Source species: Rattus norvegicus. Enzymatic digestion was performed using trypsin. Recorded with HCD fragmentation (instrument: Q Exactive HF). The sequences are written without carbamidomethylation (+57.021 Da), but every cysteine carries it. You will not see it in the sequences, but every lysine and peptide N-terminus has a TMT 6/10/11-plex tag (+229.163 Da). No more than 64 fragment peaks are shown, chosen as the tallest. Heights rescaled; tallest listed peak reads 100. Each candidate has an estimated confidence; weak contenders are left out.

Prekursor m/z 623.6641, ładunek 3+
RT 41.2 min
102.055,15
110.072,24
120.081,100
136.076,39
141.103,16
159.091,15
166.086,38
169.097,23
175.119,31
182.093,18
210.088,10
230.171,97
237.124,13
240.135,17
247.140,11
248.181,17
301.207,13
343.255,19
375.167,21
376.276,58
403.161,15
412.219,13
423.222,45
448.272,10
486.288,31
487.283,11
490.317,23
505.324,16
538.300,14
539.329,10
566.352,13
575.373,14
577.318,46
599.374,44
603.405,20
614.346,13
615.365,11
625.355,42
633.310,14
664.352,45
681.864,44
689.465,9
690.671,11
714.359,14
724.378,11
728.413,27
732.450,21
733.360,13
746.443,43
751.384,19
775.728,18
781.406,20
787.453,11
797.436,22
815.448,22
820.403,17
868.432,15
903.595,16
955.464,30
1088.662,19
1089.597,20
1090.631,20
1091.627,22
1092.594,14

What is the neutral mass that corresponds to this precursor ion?
1867.970 Da, which is the difference m/z − 1.00728 multiplied by 3.

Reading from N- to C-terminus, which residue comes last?
Residue: arginine (R).

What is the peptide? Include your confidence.
QQLESVSSGWTVYR (99%)

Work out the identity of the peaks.
230.171 is intact tag, 599.374 is b3, 136.076 is immonium Y, 486.288 is b2, 175.119 is y1, 955.464 is y8, 728.413 is b4, 815.448 is b5, 797.436 is b5-H2O, 781.406 is y6, 102.055 is immonium E, 159.091 is immonium W, 868.432 is y7, 538.300 is y4, 724.378 is y5, 787.453 is a5

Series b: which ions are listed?
b2, b3, b4 and b5.

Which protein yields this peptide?
Integrator complex subunit 7 (Ints7, A0ABK0LTG8), residues 523 to 536.

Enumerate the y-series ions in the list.
y1, y4, y5, y6, y7 and y8.

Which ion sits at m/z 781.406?
The peak at m/z 781.406 belongs to y6, i.e. the last 6 residues (GWTVYR), charge 1+.